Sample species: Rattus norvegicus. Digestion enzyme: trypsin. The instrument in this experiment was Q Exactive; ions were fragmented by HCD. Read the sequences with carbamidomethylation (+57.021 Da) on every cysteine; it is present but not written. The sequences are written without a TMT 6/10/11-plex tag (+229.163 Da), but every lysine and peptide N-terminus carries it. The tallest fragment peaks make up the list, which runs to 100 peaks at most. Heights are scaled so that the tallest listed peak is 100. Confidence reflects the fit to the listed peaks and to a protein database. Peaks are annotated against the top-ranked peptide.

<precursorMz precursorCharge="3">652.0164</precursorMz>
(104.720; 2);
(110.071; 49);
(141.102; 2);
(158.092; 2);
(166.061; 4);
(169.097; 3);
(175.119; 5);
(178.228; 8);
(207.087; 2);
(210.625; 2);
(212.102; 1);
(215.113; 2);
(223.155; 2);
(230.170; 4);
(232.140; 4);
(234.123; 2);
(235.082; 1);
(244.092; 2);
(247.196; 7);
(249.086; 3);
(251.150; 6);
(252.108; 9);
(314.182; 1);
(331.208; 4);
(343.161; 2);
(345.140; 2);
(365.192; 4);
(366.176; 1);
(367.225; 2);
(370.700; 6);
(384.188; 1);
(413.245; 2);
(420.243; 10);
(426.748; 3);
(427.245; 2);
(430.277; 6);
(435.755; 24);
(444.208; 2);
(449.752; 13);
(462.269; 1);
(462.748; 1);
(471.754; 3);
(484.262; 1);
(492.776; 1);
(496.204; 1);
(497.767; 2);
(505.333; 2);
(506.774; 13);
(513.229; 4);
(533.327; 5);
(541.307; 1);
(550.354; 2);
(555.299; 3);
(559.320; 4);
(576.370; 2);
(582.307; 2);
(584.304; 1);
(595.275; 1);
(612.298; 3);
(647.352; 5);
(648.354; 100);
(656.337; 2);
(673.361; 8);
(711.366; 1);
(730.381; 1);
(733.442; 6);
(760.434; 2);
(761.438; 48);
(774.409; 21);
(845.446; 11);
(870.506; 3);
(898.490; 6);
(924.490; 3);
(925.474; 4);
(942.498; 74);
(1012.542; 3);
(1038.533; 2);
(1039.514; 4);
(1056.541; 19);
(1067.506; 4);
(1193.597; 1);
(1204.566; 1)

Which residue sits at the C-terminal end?
R, that is, arginine.

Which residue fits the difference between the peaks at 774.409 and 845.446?
Peak-to-peak difference 71.037; matches alanine (A), residue mass 71.037.

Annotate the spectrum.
[(110.071, "immonium H"), (141.102, "internal PA-CO"), (158.092, "y1-NH3"), (169.097, "internal PA"), (175.119, "y1"), (212.102, "internal NP"), (215.113, "y2-NH3"), (223.155, "internal IH-CO"), (230.170, "whole tag"), (232.140, "y2"), (244.092, "internal NE"), (251.150, "internal IH"), (252.108, "internal HN"), (314.182, "y3-NH3"), (331.208, "y3"), (343.161, "internal NEV"), (345.140, "internal TNE"), (365.192, "internal IHN"), (366.176, "internal DIH"), (384.188, "internal NPAT"), (413.245, "y4-NH3"), (420.243, "b1"), (430.277, "y4"), (444.208, "internal TNEV"), (449.752, "b5(2+)"), (462.748, "y9-H2O(2+)"), (471.754, "y9(2+)"), (497.767, "b6-H2O(2+)"), (505.333, "a2"), (506.774, "b6(2+)"), (513.229, "internal PATNE"), (533.327, "b2"), (541.307, "y5-H2O"), (555.299, "b7(2+)"), (559.320, "y5"), (582.307, "b8-NH3(2+)"), (612.298, "internal PATNEV"), (648.354, "b3"), (656.337, "y6-NH3"), (673.361, "y6"), (733.442, "a4"), (761.438, "b4"), (774.409, "y7"), (845.446, "y8"), (870.506, "a5"), (898.490, "b5"), (924.490, "y9-H2O"), (925.474, "y9-NH3"), (942.498, "y9"), (1012.542, "b6"), (1038.533, "y10-H2O"), (1039.514, "y10-NH3"), (1056.541, "y10"), (1193.597, "y11")]

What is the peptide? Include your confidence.
1. W(+3.99)IDIHNPATNEVVGR | 90%

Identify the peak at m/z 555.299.
You are looking at b7(2+) at m/z 555.299, which corresponds to the first 7 residues (WIDIHNP), charge 2+.

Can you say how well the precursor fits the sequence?
The error is +0.1 ppm, given a calculated m/z of 652.0163.

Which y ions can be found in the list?
y1, y2, y3, y4, y5, y6, y7, y8, y9, y10 and y11.